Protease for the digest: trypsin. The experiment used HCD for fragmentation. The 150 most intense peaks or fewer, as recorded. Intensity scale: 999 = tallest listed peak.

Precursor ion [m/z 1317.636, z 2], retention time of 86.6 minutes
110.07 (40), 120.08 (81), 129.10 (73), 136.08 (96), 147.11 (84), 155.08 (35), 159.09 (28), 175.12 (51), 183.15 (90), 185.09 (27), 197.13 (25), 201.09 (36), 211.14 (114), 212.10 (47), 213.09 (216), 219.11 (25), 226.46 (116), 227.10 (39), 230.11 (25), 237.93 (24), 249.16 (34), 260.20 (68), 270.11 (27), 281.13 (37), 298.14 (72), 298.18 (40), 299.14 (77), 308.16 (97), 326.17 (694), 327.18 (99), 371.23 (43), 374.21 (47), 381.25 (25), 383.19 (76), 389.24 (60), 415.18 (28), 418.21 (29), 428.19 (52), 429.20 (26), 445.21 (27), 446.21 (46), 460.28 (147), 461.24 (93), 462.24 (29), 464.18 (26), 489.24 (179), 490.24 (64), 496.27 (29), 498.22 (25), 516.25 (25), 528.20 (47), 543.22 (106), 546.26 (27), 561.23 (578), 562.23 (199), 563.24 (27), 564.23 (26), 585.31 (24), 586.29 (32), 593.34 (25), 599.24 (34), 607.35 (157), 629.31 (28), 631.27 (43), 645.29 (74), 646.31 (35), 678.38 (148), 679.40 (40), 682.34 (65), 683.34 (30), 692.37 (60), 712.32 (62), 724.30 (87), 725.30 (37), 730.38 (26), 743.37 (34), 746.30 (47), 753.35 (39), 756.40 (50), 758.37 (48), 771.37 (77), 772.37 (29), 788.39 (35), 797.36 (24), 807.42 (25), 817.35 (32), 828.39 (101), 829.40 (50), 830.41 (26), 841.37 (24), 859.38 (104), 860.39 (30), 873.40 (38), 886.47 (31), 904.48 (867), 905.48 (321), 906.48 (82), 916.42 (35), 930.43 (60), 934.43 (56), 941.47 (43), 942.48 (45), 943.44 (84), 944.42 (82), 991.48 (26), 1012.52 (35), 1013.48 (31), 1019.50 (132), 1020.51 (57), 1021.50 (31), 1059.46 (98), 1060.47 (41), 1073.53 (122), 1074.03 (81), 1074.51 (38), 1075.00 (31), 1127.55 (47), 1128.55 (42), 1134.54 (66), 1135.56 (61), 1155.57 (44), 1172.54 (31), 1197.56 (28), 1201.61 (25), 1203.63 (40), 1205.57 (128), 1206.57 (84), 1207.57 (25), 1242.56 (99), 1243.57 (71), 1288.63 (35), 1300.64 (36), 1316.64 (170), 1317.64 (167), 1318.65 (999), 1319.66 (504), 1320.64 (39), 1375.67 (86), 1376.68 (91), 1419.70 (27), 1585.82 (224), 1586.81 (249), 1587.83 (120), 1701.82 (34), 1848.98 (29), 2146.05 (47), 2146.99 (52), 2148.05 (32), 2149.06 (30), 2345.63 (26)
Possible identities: {"DPLYPGGSFDPLGLADDPEAFAELK": 0.99}
Share of listed intensity explained: 55%; Cleavages seen: 18 of 24; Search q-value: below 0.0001; Measured neutral mass: 2633.257 Da
Explained peaks:
904.48	y8
326.17	b3
561.23	internal-PGGSFD
905.48	y8 iso1
1585.82	y15
213.09	b2
562.23	internal-PGGSFD iso1
489.24	b4
1317.64	precursor^2+
607.35	y5
678.38	y6
460.28	y4
1019.50	y9
1205.57	y11
1073.53	y21^2+
211.14	internal-PL
327.18	b3 iso1
308.16	b3-H2O
136.08	immonium Y
461.24	a4
1376.68	y13 iso1
183.15	internal-PL-CO
1375.67	y13
147.11	y1
1206.57	y11 iso1
906.48	y8 iso2
1074.03	y21^2+ iso1
120.08	immonium F
299.14	internal-PGGS
383.19	internal-DPLG
645.29	internal-PEAFAE
129.10	y1-H2O
298.14	internal-PEA
260.20	y2
1134.54	y10
490.24	b4 iso1
389.24	y3
1020.51	y9 iso1
934.43	b9
2146.05	y21
212.10	internal-PGG
446.21	internal-PGGSF
371.23	y3-H2O
298.18	a3
227.10	internal-PE
201.09	internal-EA
1300.64	y12-H2O
916.42	b9-H2O
155.08	internal-PG
586.29	b5
886.47	y8-H2O
462.24	a4 iso1
415.18	internal-LADD
185.09	a2
445.21	internal-PEAF
563.24	internal-PGGSFD iso2
381.25	internal-PLGL
516.25	internal-PEAFA
807.42	y7
1207.57	y11 iso2
219.11	internal-AF
585.31	internal-PLYPGG